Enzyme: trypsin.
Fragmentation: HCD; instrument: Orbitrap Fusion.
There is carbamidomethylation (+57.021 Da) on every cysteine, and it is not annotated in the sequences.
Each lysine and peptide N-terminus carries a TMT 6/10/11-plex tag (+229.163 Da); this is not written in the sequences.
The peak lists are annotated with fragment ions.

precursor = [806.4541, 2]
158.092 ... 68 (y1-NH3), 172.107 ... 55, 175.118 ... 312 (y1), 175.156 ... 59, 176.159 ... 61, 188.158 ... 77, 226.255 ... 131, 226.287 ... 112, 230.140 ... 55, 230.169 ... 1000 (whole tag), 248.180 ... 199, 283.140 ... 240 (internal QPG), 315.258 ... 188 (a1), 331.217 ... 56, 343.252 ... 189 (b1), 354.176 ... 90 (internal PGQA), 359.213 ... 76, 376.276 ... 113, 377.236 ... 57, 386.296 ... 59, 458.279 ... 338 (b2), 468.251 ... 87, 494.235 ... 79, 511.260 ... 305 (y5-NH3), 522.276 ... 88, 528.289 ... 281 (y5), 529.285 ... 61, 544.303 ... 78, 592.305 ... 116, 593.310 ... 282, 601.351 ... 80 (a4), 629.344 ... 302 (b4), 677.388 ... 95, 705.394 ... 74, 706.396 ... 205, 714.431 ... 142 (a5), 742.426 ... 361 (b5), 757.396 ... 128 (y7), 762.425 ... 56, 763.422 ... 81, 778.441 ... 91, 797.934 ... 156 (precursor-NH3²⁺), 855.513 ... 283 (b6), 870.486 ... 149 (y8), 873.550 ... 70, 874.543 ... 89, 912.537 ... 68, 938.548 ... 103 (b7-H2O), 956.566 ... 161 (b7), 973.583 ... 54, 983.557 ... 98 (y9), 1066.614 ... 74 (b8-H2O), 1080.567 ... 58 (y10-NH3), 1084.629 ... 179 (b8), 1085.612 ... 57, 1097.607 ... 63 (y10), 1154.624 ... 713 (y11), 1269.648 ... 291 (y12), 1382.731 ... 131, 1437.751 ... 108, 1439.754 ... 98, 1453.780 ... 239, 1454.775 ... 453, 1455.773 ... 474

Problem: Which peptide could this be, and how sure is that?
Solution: LDGNLLTQPGQAR
Match confidence: near certain, 99%
Alternative assignments: nothing close